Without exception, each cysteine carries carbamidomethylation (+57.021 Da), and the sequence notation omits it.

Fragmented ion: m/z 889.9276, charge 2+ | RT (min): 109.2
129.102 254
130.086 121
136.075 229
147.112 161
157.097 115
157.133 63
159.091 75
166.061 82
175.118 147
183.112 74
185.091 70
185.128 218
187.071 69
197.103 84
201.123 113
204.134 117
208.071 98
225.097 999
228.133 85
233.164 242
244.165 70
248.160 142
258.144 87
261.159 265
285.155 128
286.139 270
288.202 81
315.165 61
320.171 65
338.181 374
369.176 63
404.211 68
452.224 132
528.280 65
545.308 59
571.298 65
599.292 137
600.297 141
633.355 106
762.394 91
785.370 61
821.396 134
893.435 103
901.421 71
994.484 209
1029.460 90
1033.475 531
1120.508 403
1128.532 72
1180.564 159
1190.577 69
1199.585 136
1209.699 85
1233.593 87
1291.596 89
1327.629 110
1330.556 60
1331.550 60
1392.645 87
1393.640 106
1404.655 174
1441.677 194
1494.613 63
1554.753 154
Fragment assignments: y(1) (147.112); y(2) (248.160); y(6) (633.355); y(7) (762.394); y(8) (893.435); y(9) (994.484); y(10) (1180.564); y(11) (1327.629); y(12) (1441.677); y(13) (1554.753); b(2) (225.097); b(3) (338.181); b(4) (452.224); b(5) (599.292); b(6) (785.370); y(1)-H2O (129.102); y(1)-NH3 (130.086); b(3)-H2O (320.171); a(2) (197.103); a(5) (571.298); Imm-W (159.091)
Proposed sequence: SHINFWTMEGNTLTK
Conf.: confident
Share of listed intensity explained: 41%
Bonds covered: 10 of 14
Organism: Sparus aurata
Neutral mass: 1777.841 Da

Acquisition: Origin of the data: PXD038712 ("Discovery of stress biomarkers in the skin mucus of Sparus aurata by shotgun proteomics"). The sample was obtained from Sparus aurata. Conditions of this sample: material: skin mucus; treatment: hypoxia. Digestion of the proteins employed trypsin. Recorded on Q Exactive.